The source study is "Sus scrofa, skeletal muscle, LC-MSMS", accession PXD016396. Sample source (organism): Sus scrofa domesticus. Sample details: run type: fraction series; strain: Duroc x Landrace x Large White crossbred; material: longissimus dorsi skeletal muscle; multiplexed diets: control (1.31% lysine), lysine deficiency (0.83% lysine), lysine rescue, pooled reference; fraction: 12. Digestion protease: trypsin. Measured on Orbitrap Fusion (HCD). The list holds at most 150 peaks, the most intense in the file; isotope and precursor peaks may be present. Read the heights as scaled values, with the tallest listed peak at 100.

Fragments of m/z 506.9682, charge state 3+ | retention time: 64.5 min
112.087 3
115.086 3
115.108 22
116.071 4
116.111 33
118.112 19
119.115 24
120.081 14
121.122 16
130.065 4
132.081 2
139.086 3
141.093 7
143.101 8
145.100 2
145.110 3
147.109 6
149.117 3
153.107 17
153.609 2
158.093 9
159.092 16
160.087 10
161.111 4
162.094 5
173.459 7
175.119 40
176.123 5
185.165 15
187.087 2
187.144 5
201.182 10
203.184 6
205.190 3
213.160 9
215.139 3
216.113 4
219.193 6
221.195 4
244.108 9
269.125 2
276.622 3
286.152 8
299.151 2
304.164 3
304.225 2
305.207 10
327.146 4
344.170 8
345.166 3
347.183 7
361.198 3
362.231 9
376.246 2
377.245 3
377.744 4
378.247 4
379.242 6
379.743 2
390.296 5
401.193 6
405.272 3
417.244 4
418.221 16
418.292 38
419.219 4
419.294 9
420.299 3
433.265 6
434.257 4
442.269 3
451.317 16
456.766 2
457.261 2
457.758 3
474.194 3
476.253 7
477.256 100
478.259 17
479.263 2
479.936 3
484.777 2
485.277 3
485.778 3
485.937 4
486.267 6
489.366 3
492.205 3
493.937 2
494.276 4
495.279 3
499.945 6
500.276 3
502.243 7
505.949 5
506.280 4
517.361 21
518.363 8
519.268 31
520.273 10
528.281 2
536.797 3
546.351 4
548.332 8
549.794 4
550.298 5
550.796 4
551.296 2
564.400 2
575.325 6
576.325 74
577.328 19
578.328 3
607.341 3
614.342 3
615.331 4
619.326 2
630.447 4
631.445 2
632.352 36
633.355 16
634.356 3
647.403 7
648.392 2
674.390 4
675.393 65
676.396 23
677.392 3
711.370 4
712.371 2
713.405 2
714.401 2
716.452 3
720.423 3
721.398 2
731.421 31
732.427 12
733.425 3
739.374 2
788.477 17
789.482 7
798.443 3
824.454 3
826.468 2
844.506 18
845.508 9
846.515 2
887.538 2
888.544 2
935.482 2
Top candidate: (itraq8)-GDVVIVLTGWR, probability 0.99
PTMs: an iTRAQ 8-plex tag on the N-terminus
Calculated mass: 1517.8873 Da
Precursor mass error: -3.0 ppm
Matched intensity: 63%
Bond coverage: 10 of 10
Source protein: Pyruvate kinase (PKM, A0A0B8S031)
Protein's organism: Sus scrofa
Precursor neutral mass: 1517.883 Da
Assigned peaks:
  112.087 R-NH3 immonium
  115.108 reporter
  116.111 reporter
  118.112 reporter
  119.115 reporter
  121.122 reporter
  158.093 y1-NH3
  159.092 W immonium
  175.119 y1
  176.123 y1 iso1
  185.165 internal VI-CO
  187.144 internal LT-CO
  213.160 internal VI
  215.139 internal LT
  216.113 internal GW-CO
  244.108 internal GW
  344.170 y2-NH3
  361.198 y2
  362.231 b1
  401.193 y3-NH3
  418.221 y3
  477.256 b2
  478.259 b2 iso1
  479.263 b2 iso2
  502.243 y4-NH3
  519.268 y4
  520.273 y4 iso1
  548.332 a3
  576.325 b3
  577.328 b3 iso1
  578.328 b3 iso2
  614.342 y5-H2O
  615.331 y5-NH3
  632.352 y5
  633.355 y5 iso1
  634.356 y5 iso2
  647.403 a4
  675.393 b4
  676.396 b4 iso1
  713.405 y6-H2O
  714.401 y6-NH3
  731.421 y6
  732.427 y6 iso1
  733.425 y6 iso2
  788.477 b5
  789.482 b5 iso1
  844.506 y7
  845.508 y7 iso1
  846.515 y7 iso2
  887.538 b6
  888.544 b6 iso1